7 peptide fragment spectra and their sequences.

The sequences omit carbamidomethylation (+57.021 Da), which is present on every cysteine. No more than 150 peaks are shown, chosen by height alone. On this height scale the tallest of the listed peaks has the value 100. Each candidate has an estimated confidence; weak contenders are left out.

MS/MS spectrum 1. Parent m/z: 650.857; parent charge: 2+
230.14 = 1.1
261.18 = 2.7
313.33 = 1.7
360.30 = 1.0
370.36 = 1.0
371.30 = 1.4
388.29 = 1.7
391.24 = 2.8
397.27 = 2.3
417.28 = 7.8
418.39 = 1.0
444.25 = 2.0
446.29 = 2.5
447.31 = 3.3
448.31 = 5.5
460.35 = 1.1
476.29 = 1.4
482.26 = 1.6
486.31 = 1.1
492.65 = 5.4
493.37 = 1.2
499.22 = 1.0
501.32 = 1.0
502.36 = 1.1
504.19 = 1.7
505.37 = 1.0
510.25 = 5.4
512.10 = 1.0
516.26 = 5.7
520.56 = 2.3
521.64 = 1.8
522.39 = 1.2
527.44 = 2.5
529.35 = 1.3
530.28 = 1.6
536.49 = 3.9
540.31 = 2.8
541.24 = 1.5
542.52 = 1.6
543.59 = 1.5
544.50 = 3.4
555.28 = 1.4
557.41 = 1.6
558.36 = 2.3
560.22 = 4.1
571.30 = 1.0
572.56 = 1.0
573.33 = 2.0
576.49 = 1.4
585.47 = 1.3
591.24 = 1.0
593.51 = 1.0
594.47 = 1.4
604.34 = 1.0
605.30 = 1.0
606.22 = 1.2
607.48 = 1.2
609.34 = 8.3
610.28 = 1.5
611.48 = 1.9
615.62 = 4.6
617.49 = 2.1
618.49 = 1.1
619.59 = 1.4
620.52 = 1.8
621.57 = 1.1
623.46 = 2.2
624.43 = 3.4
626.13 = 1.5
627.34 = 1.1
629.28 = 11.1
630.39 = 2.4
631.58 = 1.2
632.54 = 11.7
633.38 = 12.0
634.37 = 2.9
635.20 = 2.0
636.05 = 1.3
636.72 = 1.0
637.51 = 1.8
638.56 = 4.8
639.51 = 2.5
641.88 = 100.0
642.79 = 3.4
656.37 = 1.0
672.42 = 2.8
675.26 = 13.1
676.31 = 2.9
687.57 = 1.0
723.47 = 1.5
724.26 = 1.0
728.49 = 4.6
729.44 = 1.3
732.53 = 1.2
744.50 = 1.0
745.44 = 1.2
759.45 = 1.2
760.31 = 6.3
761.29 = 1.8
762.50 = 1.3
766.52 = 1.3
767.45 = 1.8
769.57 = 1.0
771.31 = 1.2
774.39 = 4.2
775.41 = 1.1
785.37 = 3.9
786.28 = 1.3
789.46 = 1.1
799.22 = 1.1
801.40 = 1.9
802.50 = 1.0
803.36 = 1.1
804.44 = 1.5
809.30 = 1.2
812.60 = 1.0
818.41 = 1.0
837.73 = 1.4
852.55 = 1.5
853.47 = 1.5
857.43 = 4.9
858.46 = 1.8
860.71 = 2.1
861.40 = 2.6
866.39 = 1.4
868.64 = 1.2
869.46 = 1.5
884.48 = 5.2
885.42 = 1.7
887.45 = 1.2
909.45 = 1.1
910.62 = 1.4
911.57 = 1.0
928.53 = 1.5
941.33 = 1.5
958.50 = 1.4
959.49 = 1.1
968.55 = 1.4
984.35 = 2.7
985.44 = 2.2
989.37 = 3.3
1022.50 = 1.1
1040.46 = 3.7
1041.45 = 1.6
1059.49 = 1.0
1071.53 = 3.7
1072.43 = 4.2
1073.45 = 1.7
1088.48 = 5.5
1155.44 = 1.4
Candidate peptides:
1) IDSGAEVIVGVNK [almost certain]
Fragment assignments: 261.18: y2, 417.28: y4, 516.26: y5, 629.28: y6, 728.49: y7, 857.43: y8, 1072.43: y11, 573.33: b6, 672.42: b7, 785.37: b8, 884.48: b9, 1040.46: b11, 641.88: p-H2O^2, 418.39: y4 13C, 630.39: y6 13C, 729.44: y7 13C, 786.28: b8 13C, 858.46: y8 13C, 885.42: b9 13C, 1041.45: b11 13C, 1073.45: y11 13C

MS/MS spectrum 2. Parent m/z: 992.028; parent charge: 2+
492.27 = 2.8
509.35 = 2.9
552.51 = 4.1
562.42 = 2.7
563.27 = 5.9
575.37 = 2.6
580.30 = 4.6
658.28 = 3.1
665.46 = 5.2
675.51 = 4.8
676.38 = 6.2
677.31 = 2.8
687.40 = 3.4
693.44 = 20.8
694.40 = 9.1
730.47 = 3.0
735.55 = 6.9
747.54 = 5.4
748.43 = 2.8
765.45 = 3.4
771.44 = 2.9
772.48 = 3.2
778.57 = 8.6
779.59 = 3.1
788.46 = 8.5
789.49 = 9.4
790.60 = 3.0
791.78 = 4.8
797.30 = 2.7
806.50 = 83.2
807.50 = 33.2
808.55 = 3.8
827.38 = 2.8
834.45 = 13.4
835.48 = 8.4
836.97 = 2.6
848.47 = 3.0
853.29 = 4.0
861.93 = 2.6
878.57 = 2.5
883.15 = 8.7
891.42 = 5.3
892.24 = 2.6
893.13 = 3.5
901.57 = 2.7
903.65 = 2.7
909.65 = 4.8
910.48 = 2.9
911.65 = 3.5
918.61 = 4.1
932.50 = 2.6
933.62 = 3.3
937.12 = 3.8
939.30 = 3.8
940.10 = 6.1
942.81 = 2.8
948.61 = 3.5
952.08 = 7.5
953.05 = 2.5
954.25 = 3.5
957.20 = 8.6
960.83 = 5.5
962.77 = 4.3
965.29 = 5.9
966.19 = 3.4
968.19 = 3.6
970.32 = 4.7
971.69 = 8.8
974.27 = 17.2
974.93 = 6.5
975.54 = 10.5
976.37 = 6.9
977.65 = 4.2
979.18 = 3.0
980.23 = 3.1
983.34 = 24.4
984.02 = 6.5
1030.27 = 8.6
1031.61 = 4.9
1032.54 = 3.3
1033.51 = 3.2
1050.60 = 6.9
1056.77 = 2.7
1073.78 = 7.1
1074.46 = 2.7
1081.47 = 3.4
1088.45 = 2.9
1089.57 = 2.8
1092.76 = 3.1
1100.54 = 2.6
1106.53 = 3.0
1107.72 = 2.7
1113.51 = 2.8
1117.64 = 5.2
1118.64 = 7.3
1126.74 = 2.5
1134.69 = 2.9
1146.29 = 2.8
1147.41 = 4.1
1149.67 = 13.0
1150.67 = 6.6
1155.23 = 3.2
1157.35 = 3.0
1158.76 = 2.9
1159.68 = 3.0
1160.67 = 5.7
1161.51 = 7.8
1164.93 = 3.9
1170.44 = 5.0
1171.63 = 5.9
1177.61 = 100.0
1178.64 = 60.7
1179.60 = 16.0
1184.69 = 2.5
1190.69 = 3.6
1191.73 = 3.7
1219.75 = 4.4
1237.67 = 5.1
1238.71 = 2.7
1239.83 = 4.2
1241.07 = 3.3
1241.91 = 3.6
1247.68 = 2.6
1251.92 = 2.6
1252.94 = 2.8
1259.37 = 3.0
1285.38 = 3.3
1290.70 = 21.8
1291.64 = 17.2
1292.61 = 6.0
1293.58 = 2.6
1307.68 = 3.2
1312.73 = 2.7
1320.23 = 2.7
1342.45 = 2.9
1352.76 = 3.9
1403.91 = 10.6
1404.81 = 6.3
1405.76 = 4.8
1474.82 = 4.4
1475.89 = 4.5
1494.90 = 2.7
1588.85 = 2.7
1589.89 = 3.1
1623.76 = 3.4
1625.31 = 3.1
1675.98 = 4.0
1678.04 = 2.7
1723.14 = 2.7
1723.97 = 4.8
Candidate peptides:
1) HGLSNALLPFVSQQMVNK [almost certain]
Fragment assignments: 834.45: y7, 1177.61: y10, 1290.70: y11, 1403.91: y12, 1588.85: y14, 1675.98: y15, 509.35: b5, 580.30: b6, 693.44: b7, 806.50: b8, 1050.60: b10, 1149.67: b11, 492.27: b5-NH3, 563.27: b6-NH3, 676.38: b7-NH3, 788.46: b8-H2O, 789.49: b8-NH3, 665.46: a7, 778.57: a8, 983.34: p-H2O^2, 677.31: b7-NH3 13C, 694.40: b7 13C, 790.60: b8-NH3 13C, 807.50: b8 13C, 835.48: y7 13C, 1150.67: b11 13C, 1178.64: y10 13C, 1291.64: y11 13C, 1404.81: y12 13C, 1589.89: y14 13C

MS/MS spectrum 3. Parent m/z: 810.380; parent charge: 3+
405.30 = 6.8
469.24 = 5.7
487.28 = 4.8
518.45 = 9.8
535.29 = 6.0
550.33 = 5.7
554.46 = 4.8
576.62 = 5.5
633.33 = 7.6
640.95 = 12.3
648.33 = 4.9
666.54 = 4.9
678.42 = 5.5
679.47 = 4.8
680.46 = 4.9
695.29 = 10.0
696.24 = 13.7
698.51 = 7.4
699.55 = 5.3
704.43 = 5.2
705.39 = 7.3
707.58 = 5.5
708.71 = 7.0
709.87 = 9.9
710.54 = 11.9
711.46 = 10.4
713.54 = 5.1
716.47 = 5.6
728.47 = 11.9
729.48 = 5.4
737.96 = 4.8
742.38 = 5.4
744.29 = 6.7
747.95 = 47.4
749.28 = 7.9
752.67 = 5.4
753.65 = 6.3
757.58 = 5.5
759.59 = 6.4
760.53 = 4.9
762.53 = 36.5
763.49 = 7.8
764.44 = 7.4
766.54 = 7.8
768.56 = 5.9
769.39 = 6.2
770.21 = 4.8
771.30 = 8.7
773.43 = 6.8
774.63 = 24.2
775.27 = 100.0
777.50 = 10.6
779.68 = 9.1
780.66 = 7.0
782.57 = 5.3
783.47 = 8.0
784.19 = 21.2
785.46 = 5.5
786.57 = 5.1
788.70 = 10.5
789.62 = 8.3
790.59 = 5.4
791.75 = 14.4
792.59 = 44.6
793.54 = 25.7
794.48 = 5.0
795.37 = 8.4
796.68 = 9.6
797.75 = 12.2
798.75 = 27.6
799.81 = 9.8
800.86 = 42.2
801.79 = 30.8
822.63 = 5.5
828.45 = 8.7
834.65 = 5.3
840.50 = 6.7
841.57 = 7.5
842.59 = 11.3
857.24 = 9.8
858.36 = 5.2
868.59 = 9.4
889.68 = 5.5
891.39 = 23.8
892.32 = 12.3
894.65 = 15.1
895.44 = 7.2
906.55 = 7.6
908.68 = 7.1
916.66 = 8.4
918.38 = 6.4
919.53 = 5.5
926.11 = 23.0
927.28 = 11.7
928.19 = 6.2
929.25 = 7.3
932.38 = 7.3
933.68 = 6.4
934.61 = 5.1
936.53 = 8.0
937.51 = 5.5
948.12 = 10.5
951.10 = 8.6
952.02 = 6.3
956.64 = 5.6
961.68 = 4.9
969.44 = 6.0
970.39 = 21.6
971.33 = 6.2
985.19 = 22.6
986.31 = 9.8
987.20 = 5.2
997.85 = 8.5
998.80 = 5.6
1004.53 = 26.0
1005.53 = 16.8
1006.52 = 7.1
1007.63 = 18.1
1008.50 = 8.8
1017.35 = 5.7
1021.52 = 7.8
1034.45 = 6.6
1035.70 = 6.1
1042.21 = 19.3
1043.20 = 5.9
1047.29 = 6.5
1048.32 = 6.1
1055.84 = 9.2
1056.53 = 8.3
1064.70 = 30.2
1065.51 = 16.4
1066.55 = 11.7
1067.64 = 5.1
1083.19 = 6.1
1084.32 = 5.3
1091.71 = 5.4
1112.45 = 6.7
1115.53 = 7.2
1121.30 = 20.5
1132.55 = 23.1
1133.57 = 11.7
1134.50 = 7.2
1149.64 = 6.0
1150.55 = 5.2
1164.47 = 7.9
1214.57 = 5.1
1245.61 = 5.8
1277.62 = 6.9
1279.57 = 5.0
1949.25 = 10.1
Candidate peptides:
1) GMINYDLVKDGASEEEKMSNAK [almost certain]
Fragment assignments: 550.33: y5, 678.42: y6, 936.53: y8, 640.95: y12^2, 698.51: y13^2, 762.53: y14^2, 868.59: y16^2, 926.11: y17^2, 1007.63: y18^2, 1064.70: y19^2, 1121.30: y20^2, 791.75: y21^3, 906.55: b8, 1034.45: b9, 1149.64: b10, 1277.62: b12, 1132.55: b10-NH3, 937.51: y8 13C, 1133.57: b10-NH3 13C, 1150.55: b10 13C

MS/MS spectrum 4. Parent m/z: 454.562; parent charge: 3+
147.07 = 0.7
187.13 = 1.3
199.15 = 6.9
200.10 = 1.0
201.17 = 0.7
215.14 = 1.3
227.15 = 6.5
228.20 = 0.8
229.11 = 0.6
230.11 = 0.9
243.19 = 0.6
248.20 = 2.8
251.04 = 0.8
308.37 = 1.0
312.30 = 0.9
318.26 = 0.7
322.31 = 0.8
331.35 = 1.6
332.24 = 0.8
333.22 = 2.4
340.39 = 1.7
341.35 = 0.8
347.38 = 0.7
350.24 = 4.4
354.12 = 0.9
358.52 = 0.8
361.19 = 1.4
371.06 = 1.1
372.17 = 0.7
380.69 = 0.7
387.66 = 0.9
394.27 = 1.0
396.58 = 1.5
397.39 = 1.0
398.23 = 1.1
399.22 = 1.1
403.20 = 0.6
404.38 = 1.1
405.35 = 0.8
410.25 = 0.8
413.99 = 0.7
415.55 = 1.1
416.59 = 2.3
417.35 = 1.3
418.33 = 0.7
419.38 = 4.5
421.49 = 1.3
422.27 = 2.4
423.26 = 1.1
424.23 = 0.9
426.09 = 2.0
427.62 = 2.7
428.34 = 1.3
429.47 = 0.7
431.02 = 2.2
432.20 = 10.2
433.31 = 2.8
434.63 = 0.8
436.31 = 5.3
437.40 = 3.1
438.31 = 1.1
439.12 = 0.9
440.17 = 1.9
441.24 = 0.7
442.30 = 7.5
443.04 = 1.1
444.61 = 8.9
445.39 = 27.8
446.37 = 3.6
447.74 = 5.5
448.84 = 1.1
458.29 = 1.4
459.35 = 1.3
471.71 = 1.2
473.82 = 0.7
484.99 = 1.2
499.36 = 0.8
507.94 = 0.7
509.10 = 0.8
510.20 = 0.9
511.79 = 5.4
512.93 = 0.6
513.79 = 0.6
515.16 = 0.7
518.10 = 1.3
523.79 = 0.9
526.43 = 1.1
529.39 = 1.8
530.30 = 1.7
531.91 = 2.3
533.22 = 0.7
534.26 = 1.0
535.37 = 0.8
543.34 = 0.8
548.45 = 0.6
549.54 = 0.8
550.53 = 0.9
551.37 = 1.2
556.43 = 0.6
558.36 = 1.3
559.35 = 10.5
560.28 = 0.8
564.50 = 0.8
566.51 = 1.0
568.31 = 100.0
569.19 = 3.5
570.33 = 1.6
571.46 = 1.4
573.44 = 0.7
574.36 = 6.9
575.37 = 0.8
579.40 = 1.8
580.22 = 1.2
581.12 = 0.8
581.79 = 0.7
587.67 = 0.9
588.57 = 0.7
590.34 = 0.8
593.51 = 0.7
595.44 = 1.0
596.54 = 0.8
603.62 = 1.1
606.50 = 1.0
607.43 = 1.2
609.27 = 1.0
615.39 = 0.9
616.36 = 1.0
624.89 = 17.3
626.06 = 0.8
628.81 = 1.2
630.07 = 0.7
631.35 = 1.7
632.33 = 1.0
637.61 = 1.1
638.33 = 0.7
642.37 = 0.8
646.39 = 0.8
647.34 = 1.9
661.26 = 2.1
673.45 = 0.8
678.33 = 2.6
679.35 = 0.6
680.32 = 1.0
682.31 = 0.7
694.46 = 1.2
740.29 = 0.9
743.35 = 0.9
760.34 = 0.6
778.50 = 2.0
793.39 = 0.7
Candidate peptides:
1) ILIDDEDNMRK [highly likely]
Fragment assignments: 511.79: y8^2, 568.31: y9^2, 624.89: y10^2, 227.15: b2, 350.24: b6^2, 445.39: y7-H2O^2, 559.35: y9-H2O^2, 199.15: a2

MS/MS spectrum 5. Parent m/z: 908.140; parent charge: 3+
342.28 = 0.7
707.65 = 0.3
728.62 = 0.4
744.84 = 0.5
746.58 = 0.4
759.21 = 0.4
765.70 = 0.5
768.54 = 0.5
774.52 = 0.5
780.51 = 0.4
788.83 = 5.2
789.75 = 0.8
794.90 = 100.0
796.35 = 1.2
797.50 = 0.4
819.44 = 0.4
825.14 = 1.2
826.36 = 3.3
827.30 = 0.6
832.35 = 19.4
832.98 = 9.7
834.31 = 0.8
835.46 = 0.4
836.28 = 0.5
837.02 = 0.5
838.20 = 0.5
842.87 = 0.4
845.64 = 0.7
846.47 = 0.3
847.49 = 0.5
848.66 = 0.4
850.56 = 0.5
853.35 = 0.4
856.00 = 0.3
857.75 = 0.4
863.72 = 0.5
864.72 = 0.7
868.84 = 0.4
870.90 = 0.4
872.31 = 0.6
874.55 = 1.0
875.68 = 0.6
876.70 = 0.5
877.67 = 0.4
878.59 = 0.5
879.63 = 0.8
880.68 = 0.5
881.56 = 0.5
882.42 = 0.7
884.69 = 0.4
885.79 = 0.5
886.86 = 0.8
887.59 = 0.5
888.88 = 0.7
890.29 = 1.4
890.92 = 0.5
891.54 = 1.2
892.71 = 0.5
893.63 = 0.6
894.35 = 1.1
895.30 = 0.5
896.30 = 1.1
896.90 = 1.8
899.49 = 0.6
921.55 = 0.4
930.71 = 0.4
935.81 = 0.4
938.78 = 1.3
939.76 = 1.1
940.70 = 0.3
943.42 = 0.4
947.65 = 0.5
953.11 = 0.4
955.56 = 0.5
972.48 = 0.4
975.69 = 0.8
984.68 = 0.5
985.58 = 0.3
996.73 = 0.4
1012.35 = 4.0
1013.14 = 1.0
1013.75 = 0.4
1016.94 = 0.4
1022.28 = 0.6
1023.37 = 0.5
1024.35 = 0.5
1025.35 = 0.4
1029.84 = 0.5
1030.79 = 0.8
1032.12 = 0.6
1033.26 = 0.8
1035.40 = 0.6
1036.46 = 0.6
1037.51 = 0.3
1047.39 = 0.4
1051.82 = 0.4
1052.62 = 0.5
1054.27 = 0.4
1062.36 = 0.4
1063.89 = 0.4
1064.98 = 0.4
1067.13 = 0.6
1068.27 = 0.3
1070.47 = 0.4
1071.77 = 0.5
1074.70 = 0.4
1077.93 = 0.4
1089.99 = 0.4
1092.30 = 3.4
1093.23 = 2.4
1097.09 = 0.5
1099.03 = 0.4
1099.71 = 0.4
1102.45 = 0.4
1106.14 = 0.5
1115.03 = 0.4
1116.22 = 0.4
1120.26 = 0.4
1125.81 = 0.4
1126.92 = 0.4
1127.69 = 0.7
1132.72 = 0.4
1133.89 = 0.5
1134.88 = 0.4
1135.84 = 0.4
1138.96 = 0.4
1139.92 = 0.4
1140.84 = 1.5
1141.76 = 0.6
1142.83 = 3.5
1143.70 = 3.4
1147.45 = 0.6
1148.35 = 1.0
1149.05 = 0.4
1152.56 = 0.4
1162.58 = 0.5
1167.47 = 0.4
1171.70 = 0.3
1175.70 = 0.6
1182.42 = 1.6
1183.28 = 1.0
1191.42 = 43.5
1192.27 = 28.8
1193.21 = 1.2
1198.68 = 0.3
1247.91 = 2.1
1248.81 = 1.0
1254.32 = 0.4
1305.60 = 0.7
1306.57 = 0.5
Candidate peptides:
1) LDIPTCFQVLSEIMEATTAVLDKK [highly likely]
Fragment assignments: 1012.35: y18^2, 1092.30: y19^2, 1142.83: y20^2, 1191.42: y21^2, 794.90: y21^3, 1247.91: y22^2, 832.35: y22^3

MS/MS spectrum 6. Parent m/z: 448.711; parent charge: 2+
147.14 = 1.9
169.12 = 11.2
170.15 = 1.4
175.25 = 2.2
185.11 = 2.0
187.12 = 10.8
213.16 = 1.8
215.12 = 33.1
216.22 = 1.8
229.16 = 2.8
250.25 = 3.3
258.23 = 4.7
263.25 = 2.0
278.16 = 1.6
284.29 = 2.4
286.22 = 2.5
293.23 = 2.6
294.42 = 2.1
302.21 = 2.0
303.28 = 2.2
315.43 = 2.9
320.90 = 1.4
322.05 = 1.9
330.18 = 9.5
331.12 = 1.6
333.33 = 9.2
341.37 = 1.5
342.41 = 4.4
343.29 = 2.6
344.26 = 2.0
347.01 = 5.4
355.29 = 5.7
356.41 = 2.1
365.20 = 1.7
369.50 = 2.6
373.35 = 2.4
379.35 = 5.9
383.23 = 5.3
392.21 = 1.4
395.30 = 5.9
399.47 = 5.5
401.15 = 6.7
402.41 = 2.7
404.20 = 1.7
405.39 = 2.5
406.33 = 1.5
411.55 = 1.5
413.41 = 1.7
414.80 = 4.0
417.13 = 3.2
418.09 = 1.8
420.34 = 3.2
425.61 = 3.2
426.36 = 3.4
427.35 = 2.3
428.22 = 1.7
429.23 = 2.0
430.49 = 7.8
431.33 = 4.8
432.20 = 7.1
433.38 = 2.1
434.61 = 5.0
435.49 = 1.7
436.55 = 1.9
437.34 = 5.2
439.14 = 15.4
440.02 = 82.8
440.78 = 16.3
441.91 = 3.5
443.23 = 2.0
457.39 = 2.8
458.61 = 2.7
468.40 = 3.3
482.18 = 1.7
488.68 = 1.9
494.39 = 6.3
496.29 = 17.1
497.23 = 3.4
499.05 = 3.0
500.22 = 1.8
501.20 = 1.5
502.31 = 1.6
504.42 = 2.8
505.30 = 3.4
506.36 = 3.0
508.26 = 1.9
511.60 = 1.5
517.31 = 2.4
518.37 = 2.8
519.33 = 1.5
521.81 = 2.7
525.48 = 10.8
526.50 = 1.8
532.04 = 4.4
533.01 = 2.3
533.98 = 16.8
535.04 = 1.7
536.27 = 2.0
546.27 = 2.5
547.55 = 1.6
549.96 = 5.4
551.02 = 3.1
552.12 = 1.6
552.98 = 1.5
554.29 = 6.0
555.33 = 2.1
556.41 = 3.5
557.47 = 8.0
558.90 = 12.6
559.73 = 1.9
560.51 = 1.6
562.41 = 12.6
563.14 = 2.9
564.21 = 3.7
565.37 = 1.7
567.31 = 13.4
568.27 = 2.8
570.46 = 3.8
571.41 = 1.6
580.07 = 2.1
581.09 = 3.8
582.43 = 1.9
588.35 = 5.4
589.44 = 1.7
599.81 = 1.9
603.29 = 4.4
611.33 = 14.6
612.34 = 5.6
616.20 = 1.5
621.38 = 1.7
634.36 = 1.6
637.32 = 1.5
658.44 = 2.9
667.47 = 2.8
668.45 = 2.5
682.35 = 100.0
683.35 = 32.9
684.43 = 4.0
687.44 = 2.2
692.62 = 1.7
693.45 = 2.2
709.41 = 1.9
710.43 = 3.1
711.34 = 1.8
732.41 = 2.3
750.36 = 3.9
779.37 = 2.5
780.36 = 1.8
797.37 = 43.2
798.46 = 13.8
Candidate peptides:
1) VDDAYWK [almost certain]
Fragment assignments: 333.33: y2, 496.29: y3, 567.31: y4, 682.35: y5, 797.37: y6, 215.12: b2, 330.18: b3, 401.15: b4, 564.21: b5, 750.36: b6, 779.37: y6-H2O, 383.23: b4-H2O, 546.27: b5-H2O, 187.12: a2, 440.02: p-H2O^2, 497.23: y3 13C, 565.37: b5 13C, 568.27: y4 13C, 683.35: y5 13C, 798.46: y6 13C

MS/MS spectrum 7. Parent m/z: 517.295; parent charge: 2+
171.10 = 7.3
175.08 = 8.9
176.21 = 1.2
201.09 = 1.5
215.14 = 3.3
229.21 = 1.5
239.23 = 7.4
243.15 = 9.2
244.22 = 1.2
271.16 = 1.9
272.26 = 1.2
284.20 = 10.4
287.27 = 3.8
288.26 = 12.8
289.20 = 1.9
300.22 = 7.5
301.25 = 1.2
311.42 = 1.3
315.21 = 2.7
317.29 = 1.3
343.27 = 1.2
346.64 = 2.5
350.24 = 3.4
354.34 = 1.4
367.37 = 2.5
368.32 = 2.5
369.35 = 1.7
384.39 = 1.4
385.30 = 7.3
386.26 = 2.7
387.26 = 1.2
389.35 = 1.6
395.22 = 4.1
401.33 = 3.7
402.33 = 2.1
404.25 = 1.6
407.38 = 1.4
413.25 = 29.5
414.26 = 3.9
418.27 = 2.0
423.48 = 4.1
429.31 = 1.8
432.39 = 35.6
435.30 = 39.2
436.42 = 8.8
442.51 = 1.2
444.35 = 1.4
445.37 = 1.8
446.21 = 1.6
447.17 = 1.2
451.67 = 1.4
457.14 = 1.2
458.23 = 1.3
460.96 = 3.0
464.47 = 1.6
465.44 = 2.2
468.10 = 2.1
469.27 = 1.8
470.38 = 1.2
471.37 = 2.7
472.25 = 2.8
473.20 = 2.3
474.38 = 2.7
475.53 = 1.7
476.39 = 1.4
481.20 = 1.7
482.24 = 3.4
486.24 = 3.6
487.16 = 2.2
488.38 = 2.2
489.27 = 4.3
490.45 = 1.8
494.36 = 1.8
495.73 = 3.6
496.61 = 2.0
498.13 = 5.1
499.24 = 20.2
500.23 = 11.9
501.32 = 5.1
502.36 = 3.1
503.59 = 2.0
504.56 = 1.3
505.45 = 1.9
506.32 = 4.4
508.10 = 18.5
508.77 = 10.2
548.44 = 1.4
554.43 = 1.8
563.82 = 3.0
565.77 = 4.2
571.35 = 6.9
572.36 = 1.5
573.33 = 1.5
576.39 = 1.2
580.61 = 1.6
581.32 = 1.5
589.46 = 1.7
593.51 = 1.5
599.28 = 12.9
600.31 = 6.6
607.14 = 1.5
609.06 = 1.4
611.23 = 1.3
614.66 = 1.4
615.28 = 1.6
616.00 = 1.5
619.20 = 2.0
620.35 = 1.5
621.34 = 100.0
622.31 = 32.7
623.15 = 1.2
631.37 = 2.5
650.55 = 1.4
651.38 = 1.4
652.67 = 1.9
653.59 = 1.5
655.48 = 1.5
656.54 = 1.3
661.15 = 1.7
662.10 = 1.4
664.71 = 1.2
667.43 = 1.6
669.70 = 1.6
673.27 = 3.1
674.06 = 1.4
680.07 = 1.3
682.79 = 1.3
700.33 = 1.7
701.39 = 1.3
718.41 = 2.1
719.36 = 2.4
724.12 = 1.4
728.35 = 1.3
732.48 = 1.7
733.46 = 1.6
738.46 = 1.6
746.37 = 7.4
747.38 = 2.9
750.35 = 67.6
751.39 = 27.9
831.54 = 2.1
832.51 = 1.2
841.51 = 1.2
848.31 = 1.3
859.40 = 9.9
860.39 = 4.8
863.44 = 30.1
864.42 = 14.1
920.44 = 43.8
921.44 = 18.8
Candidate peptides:
1) IGLEWFLR [almost certain]
Fragment assignments: 175.08: y1, 288.26: y2, 435.30: y3, 621.34: y4, 750.35: y5, 863.44: y6, 432.39: y6^2, 920.44: y7, 171.10: b2, 284.20: b3, 413.25: b4, 599.28: b5, 746.37: b6, 859.40: b7, 395.22: b4-H2O, 571.35: a5, 718.41: a6, 508.10: p-H2O^2, 414.26: b4 13C, 436.42: y3 13C, 600.31: b5 13C, 622.31: y4 13C, 747.38: b6 13C, 751.39: y5 13C, 860.39: b7 13C, 864.42: y6 13C, 921.44: y7 13C

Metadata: Organism(s): Magallana gigas. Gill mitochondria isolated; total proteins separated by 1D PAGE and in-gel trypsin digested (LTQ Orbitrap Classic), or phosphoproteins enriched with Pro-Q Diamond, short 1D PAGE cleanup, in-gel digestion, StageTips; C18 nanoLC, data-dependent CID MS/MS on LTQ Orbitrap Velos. Digestion was done with trypsin. Expect fragment mass errors of up to 0.5 m/z.